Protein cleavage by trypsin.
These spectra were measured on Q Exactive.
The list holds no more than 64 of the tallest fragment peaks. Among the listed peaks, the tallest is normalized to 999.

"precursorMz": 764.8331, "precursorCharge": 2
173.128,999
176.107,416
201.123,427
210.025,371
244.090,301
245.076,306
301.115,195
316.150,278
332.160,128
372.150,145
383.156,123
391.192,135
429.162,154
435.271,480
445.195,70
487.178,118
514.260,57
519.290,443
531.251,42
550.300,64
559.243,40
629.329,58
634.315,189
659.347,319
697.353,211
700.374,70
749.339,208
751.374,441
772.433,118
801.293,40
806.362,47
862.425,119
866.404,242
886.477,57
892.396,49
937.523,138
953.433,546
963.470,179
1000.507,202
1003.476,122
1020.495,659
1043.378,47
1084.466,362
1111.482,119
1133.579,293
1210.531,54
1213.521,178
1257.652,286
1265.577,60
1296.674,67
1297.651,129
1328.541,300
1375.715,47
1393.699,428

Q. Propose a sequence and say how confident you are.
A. SIDEMSDNSDLRF (99%)

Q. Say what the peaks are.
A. a2 173.128, y8 953.433, y3 435.271, y6 751.374, b2 201.123, y9 1084.466, y11 1328.541, b3 316.150, y7 866.404, y10 1213.521, b4 445.195, y4 550.300

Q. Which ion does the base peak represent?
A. m/z 173.128 is due to a2, that is, the first 2 residues (SI), charge 1+, minus CO.

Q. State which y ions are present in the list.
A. y3, y4, y6, y7, y8, y9, y10 and y11.

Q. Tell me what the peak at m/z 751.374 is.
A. m/z 751.374 is due to y6, that is, the last 6 residues (NSDLRF), charge 1+.